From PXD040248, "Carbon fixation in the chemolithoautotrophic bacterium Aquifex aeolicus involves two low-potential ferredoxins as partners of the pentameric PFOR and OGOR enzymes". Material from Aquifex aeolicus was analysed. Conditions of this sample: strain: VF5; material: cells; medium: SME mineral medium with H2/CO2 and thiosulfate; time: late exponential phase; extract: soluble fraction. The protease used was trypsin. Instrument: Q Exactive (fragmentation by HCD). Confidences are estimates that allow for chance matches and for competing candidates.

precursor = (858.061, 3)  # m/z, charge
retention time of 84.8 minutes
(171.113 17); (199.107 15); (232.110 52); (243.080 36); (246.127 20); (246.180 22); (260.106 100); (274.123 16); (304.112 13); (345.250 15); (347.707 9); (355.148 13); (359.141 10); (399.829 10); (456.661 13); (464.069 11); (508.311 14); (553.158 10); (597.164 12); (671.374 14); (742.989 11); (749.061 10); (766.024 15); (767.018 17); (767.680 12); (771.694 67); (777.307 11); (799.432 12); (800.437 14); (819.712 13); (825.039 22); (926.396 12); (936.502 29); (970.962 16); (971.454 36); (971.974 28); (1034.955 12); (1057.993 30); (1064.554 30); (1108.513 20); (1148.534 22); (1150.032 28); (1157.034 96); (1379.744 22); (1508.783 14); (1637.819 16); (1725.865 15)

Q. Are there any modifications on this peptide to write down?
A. Yes, namely carbamidomethylation on C2 and propionamide on C5.

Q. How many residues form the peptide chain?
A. Peptide length = 21 residues.

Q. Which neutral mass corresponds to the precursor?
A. Taking the proton mass 1.00728 off the m/z and then multiplying by 3 gives 2571.161 Da.

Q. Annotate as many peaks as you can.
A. {"246.18": "y2+ +VK", "345.25": "y3+ +V", "508.31": "y4+ +Y", "671.37": "y5+ +Y", "799.43": "y6+ +Q", "936.50": "y7+ +H", "1064.55": "y8+ +Q", "1379.74": "y11+ +TTI", "1508.78": "y12+ +E", "1637.82": "y13+ +E", "970.96": "y16++ +SES", "1057.99": "y17++ +C[+71.0371]", "1108.51": "y18++ +T", "1157.03": "y19++ +P", "771.69": "y19+++", "825.04": "y20+++ +C[+57.0215]", "260.11": "b2+ +VC[+57.0215]", "1148.53": "y19-NH3++", "232.11": "a2+", "171.11": "PT-CO internal", "199.11": "PT internal", "304.11": "SES internal", "359.14": "C[+57.0215]PT internal"}

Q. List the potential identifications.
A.
#1 VC[+57.0215]PTC[+71.0371]SESEETTIQHQYYVVK, probable